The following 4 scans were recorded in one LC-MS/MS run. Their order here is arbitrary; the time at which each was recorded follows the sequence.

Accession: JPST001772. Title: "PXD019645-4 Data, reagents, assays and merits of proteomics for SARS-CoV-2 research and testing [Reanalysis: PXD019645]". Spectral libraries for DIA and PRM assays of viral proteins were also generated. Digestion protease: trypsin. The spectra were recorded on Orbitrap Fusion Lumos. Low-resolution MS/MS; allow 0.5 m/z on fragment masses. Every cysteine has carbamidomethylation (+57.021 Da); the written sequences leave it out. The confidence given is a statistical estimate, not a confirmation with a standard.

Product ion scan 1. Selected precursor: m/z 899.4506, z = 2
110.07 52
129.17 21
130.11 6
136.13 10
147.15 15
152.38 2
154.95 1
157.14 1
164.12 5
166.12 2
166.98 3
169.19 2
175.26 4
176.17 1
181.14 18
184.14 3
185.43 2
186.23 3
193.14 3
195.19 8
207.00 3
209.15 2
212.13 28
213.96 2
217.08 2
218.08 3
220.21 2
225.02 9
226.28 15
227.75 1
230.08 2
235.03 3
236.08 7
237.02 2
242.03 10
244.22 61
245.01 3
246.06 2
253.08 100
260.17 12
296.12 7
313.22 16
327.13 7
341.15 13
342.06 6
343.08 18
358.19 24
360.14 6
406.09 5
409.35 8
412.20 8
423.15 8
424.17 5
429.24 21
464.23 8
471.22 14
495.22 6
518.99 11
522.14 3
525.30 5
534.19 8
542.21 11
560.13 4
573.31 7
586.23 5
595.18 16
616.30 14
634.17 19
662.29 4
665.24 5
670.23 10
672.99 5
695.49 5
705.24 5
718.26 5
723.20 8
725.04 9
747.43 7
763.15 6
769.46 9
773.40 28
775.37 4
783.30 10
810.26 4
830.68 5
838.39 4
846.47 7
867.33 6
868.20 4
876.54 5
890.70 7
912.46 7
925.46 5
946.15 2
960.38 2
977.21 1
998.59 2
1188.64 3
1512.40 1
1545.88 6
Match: HDPNMKYELQLANPK
Confidence: firm, 99%
Could also be: none in contention
Peak annotations:
- b2, 253.08
- y2, 244.22
- y13^2, 773.40
- y3, 358.19
- y4, 429.24
- y1-H2O, 129.17
- b5, 595.18
- y2-H2O, 226.28
- y1, 147.15
- y3-NH3, 341.15
- y5, 542.21
- y7, 783.30
- y6, 670.23
- imm(Y), 136.13
- a2, 225.02
- y12^2, 725.04
- y4-NH3, 412.20
- b6, 723.20
- b4, 464.23
- y8, 912.46
- y13, 1545.88
- y5-NH3, 525.30
- b6-H2O, 705.24
- b2-H2O, 235.03
Elution time: 7.3 minutes

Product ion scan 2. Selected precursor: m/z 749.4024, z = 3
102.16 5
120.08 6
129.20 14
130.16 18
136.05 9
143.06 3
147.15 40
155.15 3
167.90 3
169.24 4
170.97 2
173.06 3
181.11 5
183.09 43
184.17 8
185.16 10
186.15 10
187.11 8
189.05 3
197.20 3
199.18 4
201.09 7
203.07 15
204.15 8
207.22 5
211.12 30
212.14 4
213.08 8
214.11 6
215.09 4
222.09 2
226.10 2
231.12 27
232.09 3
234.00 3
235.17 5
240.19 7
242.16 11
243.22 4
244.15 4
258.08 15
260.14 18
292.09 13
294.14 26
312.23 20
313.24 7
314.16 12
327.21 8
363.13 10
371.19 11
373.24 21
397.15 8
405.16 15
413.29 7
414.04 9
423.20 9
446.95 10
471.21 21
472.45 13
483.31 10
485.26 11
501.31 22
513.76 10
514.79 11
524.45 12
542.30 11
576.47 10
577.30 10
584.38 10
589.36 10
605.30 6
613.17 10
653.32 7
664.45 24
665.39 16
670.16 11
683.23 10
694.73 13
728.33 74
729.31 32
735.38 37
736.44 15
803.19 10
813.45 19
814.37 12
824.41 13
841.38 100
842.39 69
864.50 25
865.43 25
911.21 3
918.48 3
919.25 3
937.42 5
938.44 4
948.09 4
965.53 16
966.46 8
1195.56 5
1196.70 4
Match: KENVAADIPITETEAYQLLK
Confidence: firm, 99%
Could also be: none in contention
Peak annotations:
- b8, 841.38
- b7, 728.33
- b8+i, 842.39
- y1, 147.15
- y6, 735.38
- b7+i, 729.31
- y7, 864.50
- y5, 664.45
- y4, 501.31
- b4, 471.21
- y3, 373.24
- a8, 813.45
- y2, 260.14
- y8, 965.53
- b2, 258.08
- y6+i, 736.44
- b8-NH3, 824.41
- b5, 542.30
- y2-H2O, 242.16
- b6, 613.17
- y4-H2O or y8^2, 483.31
- imm(Y), 136.05
- y8+i, 966.46
- b2-H2O, 240.19
- b17^2, 937.42
- y10, 1195.56
- y10+i, 1196.70
Elution time: 13.1 minutes

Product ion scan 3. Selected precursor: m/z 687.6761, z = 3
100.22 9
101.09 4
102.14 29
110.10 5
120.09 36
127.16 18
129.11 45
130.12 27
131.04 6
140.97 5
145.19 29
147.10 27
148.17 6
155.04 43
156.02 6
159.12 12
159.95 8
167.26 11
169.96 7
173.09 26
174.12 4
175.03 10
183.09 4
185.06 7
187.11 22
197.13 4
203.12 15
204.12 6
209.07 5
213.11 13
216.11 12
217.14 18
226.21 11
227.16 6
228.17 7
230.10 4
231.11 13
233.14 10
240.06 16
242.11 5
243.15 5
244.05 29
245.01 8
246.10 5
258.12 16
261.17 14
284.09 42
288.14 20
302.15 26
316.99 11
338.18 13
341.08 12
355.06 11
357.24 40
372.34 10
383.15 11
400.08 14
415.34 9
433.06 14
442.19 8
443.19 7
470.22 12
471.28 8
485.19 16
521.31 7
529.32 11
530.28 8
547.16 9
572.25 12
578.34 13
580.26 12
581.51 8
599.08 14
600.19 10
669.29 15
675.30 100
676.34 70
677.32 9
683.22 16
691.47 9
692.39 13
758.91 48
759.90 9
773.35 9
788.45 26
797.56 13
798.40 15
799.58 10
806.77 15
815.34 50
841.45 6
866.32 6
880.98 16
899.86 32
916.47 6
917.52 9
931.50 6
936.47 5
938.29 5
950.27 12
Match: ATEMIDQLQDKLPGSSAEK
Confidence: firm, 99%
Could also be: none in contention
Peak annotations:
- y7, 675.30
- y15^2, 815.34
- y1-H2O, 129.11
- b2-H2O, 155.04
- b3-H2O, 284.09
- y1, 147.10
- y8, 788.45
- b3, 302.15
- b2, 173.09
- y2-H2O, 258.12
- y5^2, 261.17
- y6, 578.34
- y11^2, 580.26
- y5, 521.31
- y9, 916.47
Elution time: 10.0 minutes

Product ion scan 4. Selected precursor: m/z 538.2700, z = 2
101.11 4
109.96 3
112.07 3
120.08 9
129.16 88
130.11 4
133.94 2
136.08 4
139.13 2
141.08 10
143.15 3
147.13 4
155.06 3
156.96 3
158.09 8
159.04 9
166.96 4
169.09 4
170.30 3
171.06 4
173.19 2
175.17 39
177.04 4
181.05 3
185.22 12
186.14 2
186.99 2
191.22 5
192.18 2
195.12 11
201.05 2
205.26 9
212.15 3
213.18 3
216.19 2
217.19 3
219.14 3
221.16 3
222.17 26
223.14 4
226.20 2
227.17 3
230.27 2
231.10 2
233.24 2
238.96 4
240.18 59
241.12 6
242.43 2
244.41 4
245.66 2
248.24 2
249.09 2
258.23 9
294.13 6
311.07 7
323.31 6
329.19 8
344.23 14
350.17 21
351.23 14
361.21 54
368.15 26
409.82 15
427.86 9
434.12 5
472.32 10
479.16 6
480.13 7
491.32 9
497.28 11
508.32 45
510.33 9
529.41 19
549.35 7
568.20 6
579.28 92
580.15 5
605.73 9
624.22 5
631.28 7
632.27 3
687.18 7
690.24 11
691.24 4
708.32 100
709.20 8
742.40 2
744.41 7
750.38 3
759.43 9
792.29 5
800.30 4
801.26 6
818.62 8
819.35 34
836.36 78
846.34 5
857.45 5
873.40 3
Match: [Gln->pyro-Glu]-QKQEAFWR
Confidence: firm, 99%
Could also be: none in contention
Peak annotations:
- y5, 708.32
- y4, 579.28
- y6, 836.36
- b2, 240.18
- y2, 361.21
- y3, 508.32
- y1, 175.17
- y6-NH3, 819.35
- b3, 368.15
- b2-H2O, 222.17
- b3-H2O, 350.17
- precursor-H2O^2, 529.41
- y6-H2O^2, 409.82
- y2-NH3, 344.23
- b4, 497.28
- imm(W), 159.04
- imm(F), 120.08
- y3-NH3, 491.32
- y5+i, 709.20
- y1-NH3, 158.09
- b4-H2O, 479.16
- b5, 568.20
- y4+i, 580.15
- a2, 212.15
- b1, 112.07
Elution time: 7.9 minutes